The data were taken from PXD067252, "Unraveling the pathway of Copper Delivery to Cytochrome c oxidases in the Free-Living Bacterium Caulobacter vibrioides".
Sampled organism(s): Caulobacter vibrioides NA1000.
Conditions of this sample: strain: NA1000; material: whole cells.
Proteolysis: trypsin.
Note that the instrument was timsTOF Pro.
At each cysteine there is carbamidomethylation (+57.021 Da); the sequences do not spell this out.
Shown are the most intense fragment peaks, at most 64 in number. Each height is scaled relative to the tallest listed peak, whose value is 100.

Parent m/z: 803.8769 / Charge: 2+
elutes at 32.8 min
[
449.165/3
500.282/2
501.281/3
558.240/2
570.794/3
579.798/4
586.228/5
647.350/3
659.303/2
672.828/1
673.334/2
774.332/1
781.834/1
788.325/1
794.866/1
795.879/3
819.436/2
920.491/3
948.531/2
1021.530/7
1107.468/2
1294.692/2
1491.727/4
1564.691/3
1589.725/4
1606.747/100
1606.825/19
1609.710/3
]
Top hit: DFADHTTTAFPEVR (confidence 99%)
Modified residues: none; Elemental formula: C71H103N19O24; Error: -1.9 ppm; Cleavages seen: 8 of 13; Protein: Glutamate--cysteine ligase (CCNA_03527, A0A0H3CDJ0); Residues: 299-312; Protein's organism: Caulobacter vibrioides; Stretches of unproven order: A3-D4, T8-A9, P11-R14
Peaks accounted for:
- b(4), 449.165
- y(4), 500.282
- y(10)-H2O^2, 570.794
- y(10)^2, 579.798
- b(5), 586.228
- y(5), 647.350
- y(12)^2, 672.828
- y(12)^2 13C, 673.334
- b(7), 788.325
- precursor-H2O^2, 794.866
- y(7), 819.436
- y(8), 920.491
- y(9), 1021.530
- b(10), 1107.468
- y(13), 1491.727
- precursor, 1606.747